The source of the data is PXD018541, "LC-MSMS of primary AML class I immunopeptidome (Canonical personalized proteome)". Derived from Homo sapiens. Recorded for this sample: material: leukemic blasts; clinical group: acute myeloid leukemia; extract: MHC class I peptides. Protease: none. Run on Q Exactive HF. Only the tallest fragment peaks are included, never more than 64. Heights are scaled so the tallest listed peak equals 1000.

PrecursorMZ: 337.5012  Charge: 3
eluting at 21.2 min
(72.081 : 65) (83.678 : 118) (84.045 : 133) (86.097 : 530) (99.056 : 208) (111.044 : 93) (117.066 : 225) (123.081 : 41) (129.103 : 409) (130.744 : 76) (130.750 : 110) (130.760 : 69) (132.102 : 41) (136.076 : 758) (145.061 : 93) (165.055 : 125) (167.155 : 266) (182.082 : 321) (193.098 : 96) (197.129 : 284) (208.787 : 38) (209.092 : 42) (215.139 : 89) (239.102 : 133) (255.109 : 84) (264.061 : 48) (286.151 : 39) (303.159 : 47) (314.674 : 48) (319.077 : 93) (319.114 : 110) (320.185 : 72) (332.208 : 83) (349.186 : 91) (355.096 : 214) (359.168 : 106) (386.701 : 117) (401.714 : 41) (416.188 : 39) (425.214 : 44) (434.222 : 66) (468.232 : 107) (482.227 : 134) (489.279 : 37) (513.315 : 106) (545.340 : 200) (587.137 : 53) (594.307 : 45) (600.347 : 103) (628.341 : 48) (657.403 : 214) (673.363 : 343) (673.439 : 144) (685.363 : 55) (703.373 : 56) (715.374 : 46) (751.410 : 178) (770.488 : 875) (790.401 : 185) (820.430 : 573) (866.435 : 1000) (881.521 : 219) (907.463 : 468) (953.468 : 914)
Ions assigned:
ion	m/z
y1 +Y	182.082
y2 +G	239.102
y4 +KD	482.227
y6 +RI	751.410
y7 +D	866.435
y8 +S	953.468
b2 +GS	145.061
b4 +DR	416.188
b7 2+ +IKD	386.701
y7-NH3 2+	425.214
y8-H2O 2+	468.232
b6-H2O 2+	320.185
a2	117.066
int SDR	359.168
int DRIK	513.315
immonium L/I	86.097
immonium Y	136.076
Leading candidate: GSDRIKDGY (99%)
PTMs: none
Formula: C42H67N13O16
Theoretical neutral mass: 1009.4829 Da
Explained intensity: 41%
Backbone bonds with an ion: 7 of 8
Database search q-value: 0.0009
Source protein: Protein FAM216A (FAM216A, Q8WUB2)
Order taken from the database: K6-D7
Likely also present: ELPKKREL [z=3] - y1 132.102, y4 545.340, y5 673.439, y6 770.488, b7 881.521